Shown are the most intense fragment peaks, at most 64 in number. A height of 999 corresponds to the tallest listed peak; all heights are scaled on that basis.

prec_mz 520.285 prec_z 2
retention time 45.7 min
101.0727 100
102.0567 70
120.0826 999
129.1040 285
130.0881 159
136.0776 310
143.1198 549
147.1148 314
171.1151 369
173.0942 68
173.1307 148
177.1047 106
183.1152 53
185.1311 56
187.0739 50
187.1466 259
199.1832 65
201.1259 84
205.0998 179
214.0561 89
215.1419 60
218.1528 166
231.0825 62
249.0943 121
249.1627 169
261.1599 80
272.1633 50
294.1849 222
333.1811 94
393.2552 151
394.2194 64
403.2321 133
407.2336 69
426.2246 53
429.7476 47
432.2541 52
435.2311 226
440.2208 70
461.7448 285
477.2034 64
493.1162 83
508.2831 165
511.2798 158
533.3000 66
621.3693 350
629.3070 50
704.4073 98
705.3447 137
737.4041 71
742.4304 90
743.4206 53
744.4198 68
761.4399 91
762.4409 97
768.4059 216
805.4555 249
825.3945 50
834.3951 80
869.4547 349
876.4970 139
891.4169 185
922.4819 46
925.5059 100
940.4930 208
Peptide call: VATM[+15.9949]IDVFK
Assignment confidence: 99%
Next best: none found
PTMs: oxidation on M4; Formula: C47H78N10O14S; Calculated mass: 1038.5420 Da
What each peak is: 147.1148 [y(1)]; 294.1849 [y(2)]; 393.2552 [y(3)]; 508.2831 [y(4)]; 621.3693 [y(5)]; 768.4059 [y(6)]; 869.4547 [y(7)]; 435.2311 [y(7)^2]; 940.4930 [y(8)]; 171.1151 [b(2)]; 272.1633 [b(3)]; 129.1040 [y(1)-H2O]; 130.0881 [y(1)-NH3]; 704.4073 [y(6)-CH4SO]; 805.4555 [y(7)-CH4SO]; 403.2321 [y(7)-CH4SO^2]; 426.2246 [y(7)-H2O^2]; 876.4970 [y(8)-CH4SO]; 922.4819 [y(8)-H2O]; 461.7448 [y(8)-H2O^2]; 629.3070 [b(6)-H2O]; 143.1198 [a(2)]; 511.2798 [p-H2O^2]; 173.0942 [internal-AT]; 231.0825 [internal-TM[+15.9949]-H2O]; 249.0943 [internal-TM[+15.9949]]; 120.0826 [immonium F]

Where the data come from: Peptides were produced with trypsin as the protease. Fragment spectra were generated by HCD and measured on Q Exactive HF-X.